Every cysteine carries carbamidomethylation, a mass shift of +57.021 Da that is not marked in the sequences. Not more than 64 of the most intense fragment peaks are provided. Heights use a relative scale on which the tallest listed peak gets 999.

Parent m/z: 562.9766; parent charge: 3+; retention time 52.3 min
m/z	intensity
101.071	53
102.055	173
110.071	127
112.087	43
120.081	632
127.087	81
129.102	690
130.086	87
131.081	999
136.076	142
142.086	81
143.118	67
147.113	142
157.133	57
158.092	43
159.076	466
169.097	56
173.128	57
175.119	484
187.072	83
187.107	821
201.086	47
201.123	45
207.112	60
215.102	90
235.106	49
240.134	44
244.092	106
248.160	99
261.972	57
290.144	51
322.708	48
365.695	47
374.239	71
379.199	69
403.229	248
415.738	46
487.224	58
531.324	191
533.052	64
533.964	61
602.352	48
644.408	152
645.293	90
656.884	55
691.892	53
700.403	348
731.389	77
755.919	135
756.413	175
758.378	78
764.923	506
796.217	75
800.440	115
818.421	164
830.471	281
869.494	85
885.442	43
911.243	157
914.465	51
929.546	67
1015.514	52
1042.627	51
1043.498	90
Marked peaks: 175.119 (y1) | 290.144 (y2) | 403.229 (y3) | 531.324 (y4) | 644.408 (y5) | 322.708 (y5++) | 830.471 (y7) | 415.738 (y7++) | 929.546 (y8) | 1042.627 (y9) | 656.884 (y11++) | 700.403 (y12++) | 764.923 (y13++) | 800.440 (y14++) | 533.964 (y14+++) | 159.076 (b2) | 645.293 (b6) | 758.378 (b7) | 914.465 (b9) | 158.092 (y1-NH3) | 691.892 (y12-NH3++) | 755.919 (y13-H2O++) | 131.081 (a2) | 187.072 (int. GE) | 201.086 (int. AE) | 487.224 (int. ESNR) | 102.055 (imm. E) | 112.087 (imm. R-NH3)
Peptide: SAESNRLVGELKLDR
Confidence: 99%
Mods: none | Cleavages seen: 13 of 14 | From protein: Bactericidal permeability-increasing protein (BPI, P17213) | Protein positions: 400-414 | Protein's organism: Homo sapiens | Measured neutral mass: 1685.908 Da

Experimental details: Sample species: Homo sapiens. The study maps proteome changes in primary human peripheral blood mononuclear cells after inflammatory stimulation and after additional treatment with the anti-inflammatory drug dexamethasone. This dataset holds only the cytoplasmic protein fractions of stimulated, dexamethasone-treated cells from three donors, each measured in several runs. The sample: material: peripheral blood mononuclear cells; treatment: inflammatory stimulation plus dexamethasone; extract: cytoplasmic proteins. For these spectra the fragmentation method was HCD.